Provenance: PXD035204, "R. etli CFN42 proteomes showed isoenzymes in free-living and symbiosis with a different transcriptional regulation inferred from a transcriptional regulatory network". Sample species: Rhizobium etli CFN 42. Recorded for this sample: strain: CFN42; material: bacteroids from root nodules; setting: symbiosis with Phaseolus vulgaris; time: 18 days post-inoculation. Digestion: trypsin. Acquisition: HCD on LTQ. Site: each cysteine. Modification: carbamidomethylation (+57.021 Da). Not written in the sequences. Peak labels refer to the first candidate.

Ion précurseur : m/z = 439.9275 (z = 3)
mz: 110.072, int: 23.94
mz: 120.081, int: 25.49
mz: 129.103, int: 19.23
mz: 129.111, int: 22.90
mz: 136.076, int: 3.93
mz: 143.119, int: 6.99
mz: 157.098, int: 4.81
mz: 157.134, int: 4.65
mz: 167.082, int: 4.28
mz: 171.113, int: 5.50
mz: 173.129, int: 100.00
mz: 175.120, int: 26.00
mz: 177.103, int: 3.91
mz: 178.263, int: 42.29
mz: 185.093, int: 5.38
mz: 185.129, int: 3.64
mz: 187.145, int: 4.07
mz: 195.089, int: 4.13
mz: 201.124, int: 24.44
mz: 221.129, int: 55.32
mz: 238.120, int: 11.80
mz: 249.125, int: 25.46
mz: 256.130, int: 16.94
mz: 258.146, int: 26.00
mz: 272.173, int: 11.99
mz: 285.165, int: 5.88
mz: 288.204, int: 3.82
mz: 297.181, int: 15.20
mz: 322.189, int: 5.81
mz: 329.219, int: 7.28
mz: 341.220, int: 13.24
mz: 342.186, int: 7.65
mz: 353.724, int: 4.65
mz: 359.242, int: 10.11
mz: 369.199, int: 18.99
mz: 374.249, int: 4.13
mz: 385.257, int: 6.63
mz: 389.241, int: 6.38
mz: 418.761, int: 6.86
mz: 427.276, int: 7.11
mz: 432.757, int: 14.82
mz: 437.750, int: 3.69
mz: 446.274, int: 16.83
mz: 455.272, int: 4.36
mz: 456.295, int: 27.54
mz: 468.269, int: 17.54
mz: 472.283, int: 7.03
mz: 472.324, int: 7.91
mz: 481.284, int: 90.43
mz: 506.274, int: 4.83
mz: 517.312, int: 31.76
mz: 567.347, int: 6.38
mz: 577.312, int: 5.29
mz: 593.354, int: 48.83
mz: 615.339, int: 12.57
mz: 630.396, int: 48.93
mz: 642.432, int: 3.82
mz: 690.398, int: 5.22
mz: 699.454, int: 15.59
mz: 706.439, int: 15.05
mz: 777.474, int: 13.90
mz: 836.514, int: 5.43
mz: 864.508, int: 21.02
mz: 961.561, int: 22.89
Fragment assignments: {"175.120": "y1 +R", "272.173": "y2 +P", "385.257": "y3 +I", "456.295": "y4 +A", "593.354": "y5 +H", "297.181": "y5++", "706.439": "y6 +I", "353.724": "y6++", "777.474": "y7 +A", "389.241": "y7++", "864.508": "y8 +S", "432.757": "y8++", "961.561": "y9 +P", "481.284": "y9++", "201.124": "b2 +SL", "258.146": "b3 +G", "472.283": "y9-H2O++", "173.129": "a2", "129.103": "int GV-CO", "143.119": "int LG-CO", "157.098": "int GV", "157.134": "int AI-CO", "167.082": "int PS-H2O", "171.113": "int LG", "185.093": "int PS", "185.129": "int AI", "238.120": "int PSA-H2O", "256.130": "int PSA", "322.189": "int AIH", "506.274": "int PSAIH", "577.312": "int PSAIHA", "110.072": "immonium H"}
Assignment: SLGVPSAIHAIPR
Match probability: 0.99
Elemental formula: C59H100N18O16
Share of listed intensity explained: 57%
Backbone bonds with an ion: 11 of 12
Observed mass: 1316.761 Da
Cleavage: one end was not made by the enzyme
Stretches of unproven order: S1-L2